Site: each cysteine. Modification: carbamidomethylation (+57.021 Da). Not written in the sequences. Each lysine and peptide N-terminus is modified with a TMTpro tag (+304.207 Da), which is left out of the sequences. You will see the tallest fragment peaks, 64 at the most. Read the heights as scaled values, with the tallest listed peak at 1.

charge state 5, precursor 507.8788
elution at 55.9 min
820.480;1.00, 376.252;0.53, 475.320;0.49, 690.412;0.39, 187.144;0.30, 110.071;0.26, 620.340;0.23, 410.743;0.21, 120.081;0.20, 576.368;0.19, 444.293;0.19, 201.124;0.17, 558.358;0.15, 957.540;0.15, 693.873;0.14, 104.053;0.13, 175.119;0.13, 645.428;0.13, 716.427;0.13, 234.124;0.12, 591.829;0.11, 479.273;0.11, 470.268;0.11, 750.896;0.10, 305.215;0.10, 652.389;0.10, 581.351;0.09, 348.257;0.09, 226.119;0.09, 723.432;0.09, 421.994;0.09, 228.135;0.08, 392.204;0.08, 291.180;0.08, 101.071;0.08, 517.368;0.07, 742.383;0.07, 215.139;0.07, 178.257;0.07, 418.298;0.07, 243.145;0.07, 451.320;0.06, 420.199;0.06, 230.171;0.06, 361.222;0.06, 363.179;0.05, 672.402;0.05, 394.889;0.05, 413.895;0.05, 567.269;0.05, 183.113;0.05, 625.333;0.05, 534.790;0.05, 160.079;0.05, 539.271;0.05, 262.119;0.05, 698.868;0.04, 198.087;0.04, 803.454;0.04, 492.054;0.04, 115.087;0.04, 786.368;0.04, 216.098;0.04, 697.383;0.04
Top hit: AVTNMTLNFGPQHPAAHGVLR (prob. 99%)
Modifications: only the fixed ones; Molecular formula: C106[13C]7H180N32[15N]2O30S; Precursor mass error: +3.0 ppm; Explained intensity: 82%; Source protein: NADH dehydrogenase [ubiquinone] iron-sulfur protein 2, mitochondrial (Ndufs2, Q91WD5); Organism: Mus musculus; Order not fixed by the main ion series: M5-L7, P11-Q12, G18-L20
Peak annotations:
| m/z | ion |
|---|---|
| 101.071 | immonium Q |
| 104.053 | immonium M |
| 110.071 | immonium H |
| 120.081 | immonium F |
| 175.119 | y1+ |
| 183.113 | internal VT-H2O |
| 187.144 | internal TL-CO |
| 198.087 | internal TN-H2O |
| 201.124 | internal VT |
| 215.139 | internal TL |
| 216.098 | internal TN |
| 226.119 | internal PQ |
| 228.135 | internal LN |
| 234.124 | internal NF-CO |
| 262.119 | internal NF |
| 291.180 | y5++ |
| 305.215 | intact tag |
| 348.257 | a1+ |
| 363.179 | internal PQH |
| 376.252 | b1+ |
| 394.889 | y11+++ |
| 410.743 | y8++ |
| 413.895 | y12+++ |
| 420.199 | internal GPQH |
| 444.293 | y4+ |
| 475.320 | b2+ |
| 479.273 | y9++ |
| 534.790 | y10-NH3++ |
| 558.358 | b3-H2O+ |
| 576.368 | b3+ |
| 581.351 | y5+ |
| 591.829 | y11++ |
| 620.340 | y12++ |
| 652.389 | y6+ |
| 672.402 | b4-H2O+ |
| 690.412 | b4+ |
| 693.873 | y13++ |
| 723.432 | y7+ |
| 742.383 | y14-NH3++ |
| 750.896 | y14++ |
| 820.480 | y8+ |
| 957.540 | y9+ |

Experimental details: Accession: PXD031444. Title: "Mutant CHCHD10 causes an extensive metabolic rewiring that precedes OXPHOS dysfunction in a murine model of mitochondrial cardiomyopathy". Organism of origin: Mus musculus. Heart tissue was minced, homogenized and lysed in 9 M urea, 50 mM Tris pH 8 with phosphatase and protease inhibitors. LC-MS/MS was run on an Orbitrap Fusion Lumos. The sample: material: heart. Protease used: trypsin. Fragmentation by HCD; spectra measured on Orbitrap Fusion Lumos.